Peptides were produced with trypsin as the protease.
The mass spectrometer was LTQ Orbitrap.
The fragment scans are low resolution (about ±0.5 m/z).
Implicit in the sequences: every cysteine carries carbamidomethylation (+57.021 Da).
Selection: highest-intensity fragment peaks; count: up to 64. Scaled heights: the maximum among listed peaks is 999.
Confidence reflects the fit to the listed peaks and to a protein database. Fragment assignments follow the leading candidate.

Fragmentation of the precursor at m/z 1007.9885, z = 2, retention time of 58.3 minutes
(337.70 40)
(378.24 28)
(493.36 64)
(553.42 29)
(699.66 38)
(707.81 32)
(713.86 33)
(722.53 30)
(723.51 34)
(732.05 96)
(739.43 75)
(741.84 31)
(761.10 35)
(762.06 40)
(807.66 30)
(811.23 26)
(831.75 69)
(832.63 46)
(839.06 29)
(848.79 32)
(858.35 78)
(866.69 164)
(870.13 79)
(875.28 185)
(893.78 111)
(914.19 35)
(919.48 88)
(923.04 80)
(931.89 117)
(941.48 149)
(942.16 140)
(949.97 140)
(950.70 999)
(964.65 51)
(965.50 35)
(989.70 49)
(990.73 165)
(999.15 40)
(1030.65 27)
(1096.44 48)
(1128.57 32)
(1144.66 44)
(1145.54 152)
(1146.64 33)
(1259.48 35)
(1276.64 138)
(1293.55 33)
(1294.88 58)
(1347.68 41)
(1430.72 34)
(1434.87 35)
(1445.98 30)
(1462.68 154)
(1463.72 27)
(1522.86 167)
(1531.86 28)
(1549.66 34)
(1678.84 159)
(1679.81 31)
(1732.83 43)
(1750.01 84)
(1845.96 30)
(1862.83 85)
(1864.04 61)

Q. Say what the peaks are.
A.
b4	493.36
y5	553.42
y6-NH3	722.53
b13^2+	732.05
y6	739.43
y14^2+	762.06
b16^2+	875.28
y16^2+	893.78
b9	919.48
b17-H2O^2+	923.04
b17^2+	931.89
y17-H2O^2+	941.48
y17^2+	950.70
prec-H2O^2+	999.15
y9	1096.44
b11-NH3	1128.57
b11	1145.54
b11 iso1	1146.64
b12-NH3	1259.48
b12	1276.64
b13	1462.68
b13 iso1	1463.72
y14	1522.86
b14-H2O	1531.86
b14	1549.66
b15	1678.84
b15 iso1	1679.81
b16-NH3	1732.83
b16	1750.01
b17-NH3	1845.96
b17	1862.83

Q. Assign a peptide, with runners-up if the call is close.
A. DNTR(+6)PGANSPEMWSEAIK(+6) (0.99)